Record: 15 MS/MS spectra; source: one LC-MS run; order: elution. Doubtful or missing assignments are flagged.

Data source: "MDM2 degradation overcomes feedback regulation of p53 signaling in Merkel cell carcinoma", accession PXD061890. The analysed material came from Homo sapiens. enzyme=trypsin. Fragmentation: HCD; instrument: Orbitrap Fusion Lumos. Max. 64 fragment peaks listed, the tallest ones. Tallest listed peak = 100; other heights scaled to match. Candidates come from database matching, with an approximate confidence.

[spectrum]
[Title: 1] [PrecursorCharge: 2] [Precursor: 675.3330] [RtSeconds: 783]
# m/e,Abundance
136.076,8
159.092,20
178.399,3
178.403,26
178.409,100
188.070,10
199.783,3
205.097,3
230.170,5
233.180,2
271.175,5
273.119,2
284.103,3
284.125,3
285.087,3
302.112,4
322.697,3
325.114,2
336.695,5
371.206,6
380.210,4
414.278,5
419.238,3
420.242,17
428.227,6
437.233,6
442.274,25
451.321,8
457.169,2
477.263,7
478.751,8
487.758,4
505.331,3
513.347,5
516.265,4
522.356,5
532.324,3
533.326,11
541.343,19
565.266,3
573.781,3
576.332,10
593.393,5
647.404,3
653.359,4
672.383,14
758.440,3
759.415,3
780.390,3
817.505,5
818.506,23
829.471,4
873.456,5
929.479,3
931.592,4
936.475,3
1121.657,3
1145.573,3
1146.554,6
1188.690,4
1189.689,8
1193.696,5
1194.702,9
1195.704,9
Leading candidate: [+304.2071]-HVMSNTGNW (confident)
Explained peaks: 442.27 (b1), 159.09 (imm(W)), 541.34 (b2), 672.38 (b3), 478.75 (b6-H2O 2+), 437.23 (b5 2+), 428.23 (b5-H2O 2+), 371.21 (b4-H2O 2+), 414.28 (a1), 873.46 (b5), 513.35 (a2), 516.27 (b7 2+), 487.76 (b6 2+), 302.11 (y2-NH3), 380.21 (b4 2+), 205.10 (y1), 759.42 (b4), 1145.57 (b8), 273.12 (internal NTG)

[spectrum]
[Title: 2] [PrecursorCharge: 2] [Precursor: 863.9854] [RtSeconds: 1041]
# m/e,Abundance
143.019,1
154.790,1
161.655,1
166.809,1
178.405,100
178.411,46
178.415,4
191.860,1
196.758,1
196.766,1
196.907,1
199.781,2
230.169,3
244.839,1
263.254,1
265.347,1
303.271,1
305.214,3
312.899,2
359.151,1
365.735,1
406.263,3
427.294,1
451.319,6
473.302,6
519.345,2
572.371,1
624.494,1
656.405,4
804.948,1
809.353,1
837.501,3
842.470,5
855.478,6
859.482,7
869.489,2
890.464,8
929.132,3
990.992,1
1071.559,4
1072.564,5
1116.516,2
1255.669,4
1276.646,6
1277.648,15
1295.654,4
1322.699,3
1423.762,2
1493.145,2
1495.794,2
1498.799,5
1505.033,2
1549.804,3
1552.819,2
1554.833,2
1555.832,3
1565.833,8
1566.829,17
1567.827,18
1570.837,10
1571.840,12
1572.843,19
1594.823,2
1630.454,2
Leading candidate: [+304.2071]-TLHPDLGTDK[+304.2071] plus a sodium ion in place of a proton (+21.982 Da), site not determined (tentative)
Explained peaks: 890.46 (b5), 1276.65 (b9), 451.32 (y1), 1072.56 (y7 isotope), 1071.56 (y7), 656.41 (b3), 305.21 (cleaved tag), 837.50 (y5), 406.26 (b1), 519.35 (b2)

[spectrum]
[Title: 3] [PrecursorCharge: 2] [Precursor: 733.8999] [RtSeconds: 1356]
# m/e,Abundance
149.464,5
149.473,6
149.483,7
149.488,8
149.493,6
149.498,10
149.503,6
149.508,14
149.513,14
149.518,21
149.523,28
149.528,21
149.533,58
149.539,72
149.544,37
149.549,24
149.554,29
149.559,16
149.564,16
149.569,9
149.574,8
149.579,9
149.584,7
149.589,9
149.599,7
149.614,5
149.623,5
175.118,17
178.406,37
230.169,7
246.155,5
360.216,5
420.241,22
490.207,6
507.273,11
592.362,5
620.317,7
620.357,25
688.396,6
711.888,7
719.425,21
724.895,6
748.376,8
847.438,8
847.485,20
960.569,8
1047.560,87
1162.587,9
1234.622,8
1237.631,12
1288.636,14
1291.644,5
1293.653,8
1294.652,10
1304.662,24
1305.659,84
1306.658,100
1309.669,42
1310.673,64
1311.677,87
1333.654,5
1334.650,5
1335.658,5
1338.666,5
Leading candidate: [+304.2071]-DSIVQLC[+57.0215]TAR (confident)
Explained peaks: 1047.56 (y9), 620.36 (b3), 420.24 (b1), 719.43 (b4), 847.49 (b5), 175.12 (y1), 507.27 (b2), 847.44 (y7), 960.57 (b6), 748.38 (y6), 620.32 (y5), 490.21 (y4-NH3), 724.90 (prec-H2O 2+), 246.16 (y2), 592.36 (a3)

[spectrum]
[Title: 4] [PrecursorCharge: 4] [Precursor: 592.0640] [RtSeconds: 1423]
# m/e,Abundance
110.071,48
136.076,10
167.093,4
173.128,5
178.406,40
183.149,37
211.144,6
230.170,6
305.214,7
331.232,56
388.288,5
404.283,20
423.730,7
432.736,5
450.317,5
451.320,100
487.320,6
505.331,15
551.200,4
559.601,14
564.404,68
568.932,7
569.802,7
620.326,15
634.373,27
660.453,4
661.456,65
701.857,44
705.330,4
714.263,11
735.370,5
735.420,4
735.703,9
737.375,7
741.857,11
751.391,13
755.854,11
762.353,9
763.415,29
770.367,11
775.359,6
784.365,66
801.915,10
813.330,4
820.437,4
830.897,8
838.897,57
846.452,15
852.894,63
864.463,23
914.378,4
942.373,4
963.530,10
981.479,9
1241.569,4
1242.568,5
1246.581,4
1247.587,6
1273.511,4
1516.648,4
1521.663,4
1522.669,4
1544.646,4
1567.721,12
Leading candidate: not identified

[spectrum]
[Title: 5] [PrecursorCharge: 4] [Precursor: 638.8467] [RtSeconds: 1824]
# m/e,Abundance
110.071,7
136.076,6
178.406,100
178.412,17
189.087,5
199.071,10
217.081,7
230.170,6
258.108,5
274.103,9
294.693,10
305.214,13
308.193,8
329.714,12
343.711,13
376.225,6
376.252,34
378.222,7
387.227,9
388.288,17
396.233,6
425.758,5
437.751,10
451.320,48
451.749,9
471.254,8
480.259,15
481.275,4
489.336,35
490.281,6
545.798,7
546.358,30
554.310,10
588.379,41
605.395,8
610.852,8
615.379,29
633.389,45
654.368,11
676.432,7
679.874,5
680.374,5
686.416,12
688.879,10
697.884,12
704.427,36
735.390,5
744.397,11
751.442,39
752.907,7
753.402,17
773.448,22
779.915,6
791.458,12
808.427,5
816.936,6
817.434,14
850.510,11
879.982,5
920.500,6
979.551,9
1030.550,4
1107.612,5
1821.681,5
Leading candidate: unidentified

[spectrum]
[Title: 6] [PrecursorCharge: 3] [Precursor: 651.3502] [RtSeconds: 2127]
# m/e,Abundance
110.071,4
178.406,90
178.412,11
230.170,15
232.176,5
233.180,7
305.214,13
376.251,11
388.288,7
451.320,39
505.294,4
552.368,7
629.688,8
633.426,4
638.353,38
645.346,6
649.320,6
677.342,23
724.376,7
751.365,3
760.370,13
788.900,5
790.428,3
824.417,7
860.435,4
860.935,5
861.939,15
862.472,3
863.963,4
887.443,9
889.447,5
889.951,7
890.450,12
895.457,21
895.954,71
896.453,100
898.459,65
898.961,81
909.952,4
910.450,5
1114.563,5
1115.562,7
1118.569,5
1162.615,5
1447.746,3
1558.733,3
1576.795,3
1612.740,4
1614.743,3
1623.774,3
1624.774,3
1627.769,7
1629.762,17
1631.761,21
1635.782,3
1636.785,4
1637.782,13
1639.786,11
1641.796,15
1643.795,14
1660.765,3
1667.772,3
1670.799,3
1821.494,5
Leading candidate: no confident match

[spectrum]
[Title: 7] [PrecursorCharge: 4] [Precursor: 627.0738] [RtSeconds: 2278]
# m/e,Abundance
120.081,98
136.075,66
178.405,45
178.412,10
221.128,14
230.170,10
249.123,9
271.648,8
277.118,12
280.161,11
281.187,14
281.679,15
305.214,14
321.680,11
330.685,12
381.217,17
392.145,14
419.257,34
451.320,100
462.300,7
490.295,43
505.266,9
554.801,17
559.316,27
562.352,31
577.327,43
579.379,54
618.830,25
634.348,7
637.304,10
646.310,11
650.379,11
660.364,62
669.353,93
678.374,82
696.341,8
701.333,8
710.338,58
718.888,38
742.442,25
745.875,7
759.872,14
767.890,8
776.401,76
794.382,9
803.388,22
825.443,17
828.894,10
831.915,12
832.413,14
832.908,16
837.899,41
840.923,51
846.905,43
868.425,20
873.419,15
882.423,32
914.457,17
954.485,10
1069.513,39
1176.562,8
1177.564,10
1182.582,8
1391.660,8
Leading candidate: unidentified

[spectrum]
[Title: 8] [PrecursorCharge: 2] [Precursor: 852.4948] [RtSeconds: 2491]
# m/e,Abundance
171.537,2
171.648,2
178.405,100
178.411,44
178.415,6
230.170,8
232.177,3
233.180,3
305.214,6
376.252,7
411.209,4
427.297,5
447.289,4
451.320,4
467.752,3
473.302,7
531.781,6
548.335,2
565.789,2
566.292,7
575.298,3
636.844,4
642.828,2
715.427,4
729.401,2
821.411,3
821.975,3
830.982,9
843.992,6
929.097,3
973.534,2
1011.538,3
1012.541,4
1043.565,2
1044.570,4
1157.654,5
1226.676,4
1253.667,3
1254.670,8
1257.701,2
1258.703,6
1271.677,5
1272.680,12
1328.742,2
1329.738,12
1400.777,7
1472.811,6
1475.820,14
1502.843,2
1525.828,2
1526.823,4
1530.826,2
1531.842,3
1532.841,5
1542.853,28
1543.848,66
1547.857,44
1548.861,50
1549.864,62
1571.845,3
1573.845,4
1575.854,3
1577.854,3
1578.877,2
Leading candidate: [+304.2071]-AATLAQELEK[+304.2071] with a sodium ion in place of a proton (+21.982 Da); the site is not settled (tentative)
Explained peaks: 376.25 (b1), 843.99 (prec-NH3 2+), 305.21 (cleaved tag), 447.29 (b2), 451.32 (y1), 1012.54 (b7 isotope), 1011.54 (b7), 1253.67 (b9), 1257.70 (y8), 1043.57 (y6), 548.34 (b3), 1328.74 (y9)

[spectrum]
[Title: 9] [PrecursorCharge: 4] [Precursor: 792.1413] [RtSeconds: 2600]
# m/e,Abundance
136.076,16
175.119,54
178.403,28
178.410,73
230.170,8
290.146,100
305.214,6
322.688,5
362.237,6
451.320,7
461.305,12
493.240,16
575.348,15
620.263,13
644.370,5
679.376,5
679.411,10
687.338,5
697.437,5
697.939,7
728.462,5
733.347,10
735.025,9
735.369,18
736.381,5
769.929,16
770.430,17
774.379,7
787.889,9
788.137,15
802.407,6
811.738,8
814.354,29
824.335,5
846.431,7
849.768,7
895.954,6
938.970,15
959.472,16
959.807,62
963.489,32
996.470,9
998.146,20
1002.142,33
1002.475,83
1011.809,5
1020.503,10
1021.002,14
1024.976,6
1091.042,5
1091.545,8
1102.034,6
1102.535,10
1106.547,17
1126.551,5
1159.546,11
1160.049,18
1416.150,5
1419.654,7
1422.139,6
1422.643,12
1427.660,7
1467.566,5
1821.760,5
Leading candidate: [+304.2071]-GVNC[+57.0215]IDYYSGGDK[+304.2071]PYLISGADDR with a sodium ion in place of a proton (+21.982 Da) (unlocalised) (fairly confident)
Explained peaks: 290.15 (y2), 175.12 (y1), 963.49 (b6), 1160.05 (y18 2+ isotope), 1106.55 (y10), 770.43 (y11 2+ isotope), 136.08 (imm(Y)), 769.93 (y11 2+), 788.14 (prec-NH3 4+ isotope), 938.97 (y15 2+), 575.35 (b3), 1021.00 (y16 2+ isotope), 620.26 (y6), 461.31 (b2), 1159.55 (y18 2+), 1102.54 (y17 2+ isotope), 1020.50 (y16 2+), 733.35 (y7), 787.89 (prec-NH3 4+), 735.03 (y17 3+), 846.43 (y8), 1102.03 (y17 2+), 362.24 (b1), 305.21 (cleaved tag), 1126.55 (b7)

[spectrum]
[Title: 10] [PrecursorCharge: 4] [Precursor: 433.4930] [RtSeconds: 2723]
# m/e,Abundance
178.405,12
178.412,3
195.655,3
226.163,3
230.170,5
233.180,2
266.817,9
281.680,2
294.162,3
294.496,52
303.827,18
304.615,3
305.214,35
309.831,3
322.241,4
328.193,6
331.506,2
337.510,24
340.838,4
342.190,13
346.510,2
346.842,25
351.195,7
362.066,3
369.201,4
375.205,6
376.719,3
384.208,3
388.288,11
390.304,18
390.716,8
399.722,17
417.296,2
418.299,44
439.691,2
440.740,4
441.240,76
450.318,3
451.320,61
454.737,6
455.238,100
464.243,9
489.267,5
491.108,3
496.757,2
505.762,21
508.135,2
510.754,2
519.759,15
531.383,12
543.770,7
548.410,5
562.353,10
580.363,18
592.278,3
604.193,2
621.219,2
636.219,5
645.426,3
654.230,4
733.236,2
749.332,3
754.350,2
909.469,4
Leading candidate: [+304.2071]-ILNPEEIEK[+304.2071] with a calcium ion in place of two protons (+37.947 Da) (unlocalised) (fairly confident)
Explained peaks: 451.32 (y1), 418.30 (b1), 305.21 (cleaved tag), 390.30 (a1), 580.36 (y2), 531.38 (b2), 562.35 (y2-H2O), 543.77 (y6 2+), 636.22 (internal PE[+37.9469]EIE), 909.47 (b5), 645.43 (b3), 226.16 (y1 2+), 592.28 (y7-NH3 2+), 281.68 (y2-H2O 2+), 508.14 (internal NPE[+37.9469]E)

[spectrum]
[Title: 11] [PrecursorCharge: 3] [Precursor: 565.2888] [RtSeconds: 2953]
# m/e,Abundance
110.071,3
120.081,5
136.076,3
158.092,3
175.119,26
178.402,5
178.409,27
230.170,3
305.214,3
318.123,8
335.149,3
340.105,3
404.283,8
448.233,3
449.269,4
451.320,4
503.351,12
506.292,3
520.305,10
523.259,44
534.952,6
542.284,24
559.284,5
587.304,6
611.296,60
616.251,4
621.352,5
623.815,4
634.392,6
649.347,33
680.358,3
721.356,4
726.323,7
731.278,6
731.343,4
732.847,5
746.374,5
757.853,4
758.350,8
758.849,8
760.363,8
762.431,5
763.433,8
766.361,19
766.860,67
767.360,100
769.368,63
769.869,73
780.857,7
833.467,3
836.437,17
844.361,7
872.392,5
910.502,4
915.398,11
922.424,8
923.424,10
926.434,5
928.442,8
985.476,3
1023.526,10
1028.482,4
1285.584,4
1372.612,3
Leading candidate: [+304.2071]-SGAELALDYLC[+57.0215]R with a sodium ion in place of a proton (+21.982 Da) (unlocalised) (fairly confident)
Explained peaks: 611.30 (y4), 523.26 (y8 2+), 649.35 (b4), 175.12 (y1), 915.40 (y7-NH3), 520.31 (b3), 318.12 (y2-NH3), 844.36 (y6-NH3), 731.28 (y5-NH3), 762.43 (b5), 559.28 (prec-H2O 3+), 621.35 (a4), 449.27 (b2), 1285.58 (y11-NH3), 1028.48 (y8-NH3), 136.08 (imm(Y)), 335.15 (y2), 833.47 (b6), 448.23 (y3), 158.09 (y1-NH3), 305.21 (cleaved tag)

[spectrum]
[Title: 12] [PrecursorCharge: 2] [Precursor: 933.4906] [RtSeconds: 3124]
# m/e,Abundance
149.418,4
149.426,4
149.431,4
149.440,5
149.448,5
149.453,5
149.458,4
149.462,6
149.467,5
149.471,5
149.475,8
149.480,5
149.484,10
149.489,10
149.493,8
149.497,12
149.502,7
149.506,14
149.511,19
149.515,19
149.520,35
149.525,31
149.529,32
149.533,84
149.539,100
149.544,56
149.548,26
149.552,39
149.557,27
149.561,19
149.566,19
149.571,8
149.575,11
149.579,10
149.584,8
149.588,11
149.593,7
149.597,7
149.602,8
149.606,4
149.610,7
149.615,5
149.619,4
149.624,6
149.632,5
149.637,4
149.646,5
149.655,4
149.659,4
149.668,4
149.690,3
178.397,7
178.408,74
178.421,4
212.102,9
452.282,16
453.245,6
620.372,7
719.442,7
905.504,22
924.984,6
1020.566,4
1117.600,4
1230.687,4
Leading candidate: unknown

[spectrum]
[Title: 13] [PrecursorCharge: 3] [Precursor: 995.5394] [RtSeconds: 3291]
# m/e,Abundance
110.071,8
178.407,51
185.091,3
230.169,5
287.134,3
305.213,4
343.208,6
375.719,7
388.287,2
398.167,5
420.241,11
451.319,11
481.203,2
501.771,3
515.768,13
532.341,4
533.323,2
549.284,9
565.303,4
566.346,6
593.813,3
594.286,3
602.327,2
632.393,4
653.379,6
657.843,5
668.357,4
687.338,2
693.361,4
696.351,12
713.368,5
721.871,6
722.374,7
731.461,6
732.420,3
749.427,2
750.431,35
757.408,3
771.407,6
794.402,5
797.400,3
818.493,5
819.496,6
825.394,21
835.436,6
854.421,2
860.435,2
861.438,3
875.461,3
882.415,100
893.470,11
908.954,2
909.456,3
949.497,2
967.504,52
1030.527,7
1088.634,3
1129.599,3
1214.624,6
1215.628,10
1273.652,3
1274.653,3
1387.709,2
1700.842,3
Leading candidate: [+304.2071]-VEVVSPATPVPSETAPASVFPQNGAAR at M+2 (leaning)
Explained peaks: 1215.63 (y12 isotope), 819.50 (b5 isotope), 731.46 (b4), 1214.62 (y12), 818.49 (b5), 713.37 (y7), 632.39 (b3), 305.21 (cleaved tag), 861.44 (y8 isotope), 860.44 (y8), 533.32 (b2)

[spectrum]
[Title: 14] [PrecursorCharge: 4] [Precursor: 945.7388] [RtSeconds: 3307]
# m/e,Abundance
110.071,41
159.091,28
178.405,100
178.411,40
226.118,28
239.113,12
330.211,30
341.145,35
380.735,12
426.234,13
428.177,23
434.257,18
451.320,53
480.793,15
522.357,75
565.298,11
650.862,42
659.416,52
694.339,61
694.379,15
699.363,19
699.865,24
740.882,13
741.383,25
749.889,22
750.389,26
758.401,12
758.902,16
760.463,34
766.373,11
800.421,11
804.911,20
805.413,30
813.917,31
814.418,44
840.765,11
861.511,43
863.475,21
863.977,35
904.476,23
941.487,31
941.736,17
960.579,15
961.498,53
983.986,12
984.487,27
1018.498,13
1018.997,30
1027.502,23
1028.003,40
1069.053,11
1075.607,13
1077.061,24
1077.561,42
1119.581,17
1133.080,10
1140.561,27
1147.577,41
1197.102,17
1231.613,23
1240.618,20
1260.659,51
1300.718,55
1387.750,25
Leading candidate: [+304.2071]-EMEPLGWIHTQPNESPQLSPQDVTTHAK[+304.2071] at M+1 (leaning); alternatively [+304.2071]-EMEPLGWIHTQPN[+0.9840]ESPQLSPQDVTTHAK[+304.2071] (doubtful)
The extra dalton could be deamidation or an isotope peak.
Explained peaks (best match): 522.36 (y2), 694.34 (b3), 1300.72 (y9), 451.32 (y1), 961.50 (b6), 659.42 (y3), 1260.66 (b8), 814.42 (b11 2+ isotope), 861.51 (y5), 1077.56 (y17 2+ isotope), 650.86 (y9 2+), 1147.58 (b7), 110.07 (imm(H)), 1028.00 (b15 2+ isotope), 341.15 (internal PNE), 863.98 (y13 2+ isotope), 760.46 (y4), 813.92 (b11 2+), 330.21 (y3 2+), 1019.00 (b15-NH3 2+), 805.41 (b11-H2O 2+ isotope), 159.09 (imm(W)), 226.12 (internal QP), 984.49 (b14 2+ isotope), 750.39 (b10 2+ isotope), 741.38 (b10-H2O 2+ isotope), 1387.75 (y10), 1077.06 (y17 2+), 699.87 (b9 2+ isotope), 1231.61 (b19-NH3 2+), 904.48 (b5), 1027.50 (b15 2+), 428.18 (internal PNES), 749.89 (b10 2+), 863.48 (y13 2+), 804.91 (b11-H2O 2+), 699.36 (b9 2+), 434.26 (b1), 1119.58 (a7), 480.79 (y6 2+), 694.38 (y10 2+), 960.58 (y6), 1018.50 (b15-H2O 2+), 1075.61 (y7), 426.23 (internal SPQL), 740.88 (b10-H2O 2+), 380.74 (y4 2+), 983.99 (b14 2+), 239.11 (internal HT), 565.30 (b2)

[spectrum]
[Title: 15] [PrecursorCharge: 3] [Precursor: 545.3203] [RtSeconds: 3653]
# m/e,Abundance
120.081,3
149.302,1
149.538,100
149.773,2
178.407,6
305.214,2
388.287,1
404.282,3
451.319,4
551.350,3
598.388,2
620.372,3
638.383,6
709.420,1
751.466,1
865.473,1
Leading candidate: [+304.2071]-VFSLSSE[-18.0106]FK[+304.2071] (tentative); alternatively [+304.2071]-VFSLSS[-18.0106]EFK[+304.2071] (doubtful); alternatively [+304.2071]-VFSLS[-18.0106]SEFK[+304.2071] (doubtful)
The doubt is over which residue is modified.
Explained peaks (best match): 638.38 (b3), 451.32 (y1), 404.28 (b1), 551.35 (b2), 120.08 (imm(F)), 620.37 (b3-H2O), 305.21 (cleaved tag), 598.39 (y2), 751.47 (b4), 709.42 (y3), 865.47 (y5-H2O)